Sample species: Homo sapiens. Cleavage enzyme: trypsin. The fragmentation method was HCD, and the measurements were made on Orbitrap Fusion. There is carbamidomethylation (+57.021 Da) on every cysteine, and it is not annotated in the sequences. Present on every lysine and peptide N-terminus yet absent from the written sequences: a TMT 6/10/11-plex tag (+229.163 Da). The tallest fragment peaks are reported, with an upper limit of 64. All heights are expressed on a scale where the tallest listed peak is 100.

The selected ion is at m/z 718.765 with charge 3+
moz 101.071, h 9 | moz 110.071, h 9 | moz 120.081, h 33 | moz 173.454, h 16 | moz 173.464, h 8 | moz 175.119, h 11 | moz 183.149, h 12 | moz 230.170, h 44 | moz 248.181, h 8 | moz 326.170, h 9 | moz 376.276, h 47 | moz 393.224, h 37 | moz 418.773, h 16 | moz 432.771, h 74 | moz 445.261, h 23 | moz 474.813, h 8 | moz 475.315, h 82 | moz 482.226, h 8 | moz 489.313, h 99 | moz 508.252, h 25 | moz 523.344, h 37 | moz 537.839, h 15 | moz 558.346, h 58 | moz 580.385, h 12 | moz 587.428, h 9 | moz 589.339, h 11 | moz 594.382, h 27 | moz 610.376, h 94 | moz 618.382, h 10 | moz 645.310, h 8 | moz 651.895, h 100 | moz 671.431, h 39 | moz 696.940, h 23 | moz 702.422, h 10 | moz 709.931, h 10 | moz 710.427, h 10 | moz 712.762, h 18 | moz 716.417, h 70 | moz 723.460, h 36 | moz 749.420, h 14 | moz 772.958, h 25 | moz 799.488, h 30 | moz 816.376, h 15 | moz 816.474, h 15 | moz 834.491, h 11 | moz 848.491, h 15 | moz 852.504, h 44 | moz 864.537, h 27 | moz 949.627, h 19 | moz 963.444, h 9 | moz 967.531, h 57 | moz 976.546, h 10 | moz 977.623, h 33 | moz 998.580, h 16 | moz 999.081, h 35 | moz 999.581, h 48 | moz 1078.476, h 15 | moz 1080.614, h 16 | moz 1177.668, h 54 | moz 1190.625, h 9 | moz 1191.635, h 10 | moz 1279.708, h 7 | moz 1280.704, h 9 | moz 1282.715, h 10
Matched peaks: b_7++ at 651.895; b_4++ at 489.313; y_3 at 610.376; b_3++ at 432.771; b_8++ at 716.417; y_6 at 967.531; y_8 at 1177.668; y_1 at 376.276; whole tag at 230.170; y_5 at 852.504; y_2 at 523.344; y_4 at 723.460; immonium F at 120.081; b_4 at 977.623; b_3 at 864.537; b_6++ at 594.382; b_9++ at 772.958; a_4 at 949.627; precursor-H2O+++ at 712.762; y_7 at 1080.614; b_5++ at 537.839; b_10++ at 816.474; y_8++ at 589.339; y_5-H2O at 834.491; b_1 at 587.428; internal PID at 326.170
Possible sequences:
1. KYNLPIDELSFK, probability 99%
PTMs: only the fixed ones
Calculated mass: 2153.2705 Da
Matched intensity: 59%
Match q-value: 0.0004
Species: Homo sapiens
Neutral mass: 2153.273 Da